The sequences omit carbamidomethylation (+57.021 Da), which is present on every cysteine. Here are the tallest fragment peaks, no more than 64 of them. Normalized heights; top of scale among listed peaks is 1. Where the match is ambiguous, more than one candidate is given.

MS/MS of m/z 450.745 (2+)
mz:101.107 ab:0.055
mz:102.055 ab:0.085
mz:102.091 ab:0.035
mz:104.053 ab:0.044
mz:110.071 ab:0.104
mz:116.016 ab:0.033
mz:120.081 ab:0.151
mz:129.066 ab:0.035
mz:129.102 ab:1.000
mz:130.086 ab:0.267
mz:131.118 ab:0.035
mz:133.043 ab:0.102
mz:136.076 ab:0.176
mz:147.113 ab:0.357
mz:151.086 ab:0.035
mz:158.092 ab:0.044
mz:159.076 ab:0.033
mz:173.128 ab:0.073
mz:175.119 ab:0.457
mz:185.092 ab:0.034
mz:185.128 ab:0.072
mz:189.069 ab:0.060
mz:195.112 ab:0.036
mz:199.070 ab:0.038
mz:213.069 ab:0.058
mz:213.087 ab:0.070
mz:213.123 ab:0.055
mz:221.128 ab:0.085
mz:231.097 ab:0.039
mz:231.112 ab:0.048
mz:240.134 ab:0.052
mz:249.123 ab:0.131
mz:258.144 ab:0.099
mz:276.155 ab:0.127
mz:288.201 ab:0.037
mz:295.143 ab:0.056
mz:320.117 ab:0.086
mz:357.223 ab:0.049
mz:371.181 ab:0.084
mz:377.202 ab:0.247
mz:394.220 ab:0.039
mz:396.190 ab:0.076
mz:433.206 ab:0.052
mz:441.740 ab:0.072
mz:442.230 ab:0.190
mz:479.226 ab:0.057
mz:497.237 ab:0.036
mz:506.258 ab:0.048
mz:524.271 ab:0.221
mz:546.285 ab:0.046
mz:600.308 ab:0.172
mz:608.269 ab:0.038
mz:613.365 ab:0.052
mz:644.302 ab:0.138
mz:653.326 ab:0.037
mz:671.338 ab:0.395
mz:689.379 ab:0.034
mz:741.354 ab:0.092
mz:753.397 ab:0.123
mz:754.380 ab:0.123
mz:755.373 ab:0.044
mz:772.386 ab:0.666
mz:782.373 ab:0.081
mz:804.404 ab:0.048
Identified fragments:
ion	m/z
a1	101.11
immonium E	102.06
immonium F	120.08
y1-H2O	129.10
y1-NH3	130.09
y1	147.11
TE-H2O internal	213.09
b2-NH3	213.12
TF-CO internal	221.13
TE internal	231.10
TF-H2O internal	231.11
TF internal	249.12
y2-H2O	258.14
y2	276.16
FF internal	295.14
y3	377.20
TFF internal	396.19
precursor-H2O++	441.74
precursor-NH3++	442.23
TFFT internal	497.24
y4-H2O	506.26
y4	524.27
y5-H2O	653.33
y5	671.34
b6	754.38
y6	772.39
Match: KTFFTEK
Chance of being right: 99%
PTMs: none | Backbone bonds with an ion: 6 of 6 | Protein: 2-iminobutanoate/2-iminopropanoate deaminase-like isoform X2 (LOC116288938, A0A6P8HGF7) | Location: 105-111 | Neutral mass: 899.475 Da | Termini: one end was not made by the enzyme | Stretches of unproven order: none

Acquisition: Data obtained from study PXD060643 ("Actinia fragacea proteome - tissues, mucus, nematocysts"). Taxonomy: Actinia fragacea. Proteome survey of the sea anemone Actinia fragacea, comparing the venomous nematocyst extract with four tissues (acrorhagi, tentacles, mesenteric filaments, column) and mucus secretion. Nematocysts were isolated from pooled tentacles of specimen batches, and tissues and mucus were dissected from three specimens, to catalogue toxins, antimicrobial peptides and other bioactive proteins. Recorded for this sample: extract: SDT buffer protein extract, trypsin digest. Proteolysis was carried out with trypsin. Instrument = Q Exactive HF.